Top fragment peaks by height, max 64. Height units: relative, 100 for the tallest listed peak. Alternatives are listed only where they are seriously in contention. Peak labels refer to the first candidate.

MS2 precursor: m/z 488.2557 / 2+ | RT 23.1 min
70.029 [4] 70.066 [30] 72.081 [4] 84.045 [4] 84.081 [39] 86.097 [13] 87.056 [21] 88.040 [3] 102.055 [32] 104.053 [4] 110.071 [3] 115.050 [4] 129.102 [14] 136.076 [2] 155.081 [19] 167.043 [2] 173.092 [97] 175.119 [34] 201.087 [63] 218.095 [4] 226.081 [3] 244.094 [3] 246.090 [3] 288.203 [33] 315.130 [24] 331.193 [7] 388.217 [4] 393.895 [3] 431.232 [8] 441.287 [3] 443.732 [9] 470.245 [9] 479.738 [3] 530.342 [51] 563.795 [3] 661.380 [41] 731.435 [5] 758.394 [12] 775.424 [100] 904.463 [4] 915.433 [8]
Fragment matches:
y(1) +R	175.12
y(2) +L	288.20
y(3) +K(gg)	530.34
y(4) +M	661.38
y(4)++	331.19
y(5) +N	775.42
y(5)++	388.22
y(6) +E	904.46
b(2) +AE	201.09
b(3) +N	315.13
y(5)-NH3	758.39
y(6)-H2O++	443.73
a(2)	173.09
p-NH3++	479.74
internal-NM-CO	218.10
internal-EN-H2O	226.08
internal-EN	244.09
internal-NM	246.09
immonium E-H2O	84.05
immonium L/I	86.10
immonium N	87.06
immonium E	102.06
immonium M	104.05
First choice: AENMK(gg)LR (firm, 99%)
Modified residues: a diglycine remnant of ubiquitin on K5
Formula: C39H70N14O13S
Precursor error: +0.1 ppm
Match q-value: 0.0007
Protein: Hydroxymethylglutaryl-CoA synthase, cytoplasmic (Hmgcs1, Q8JZK9)
Position in protein: 424-430
Protein's organism: Mus musculus
Precursor neutral mass: 974.497 Da
Order taken from the database: none

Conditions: Sample organism: Mus musculus. Enzyme: trypsin. Acquisition: HCD on Q Exactive.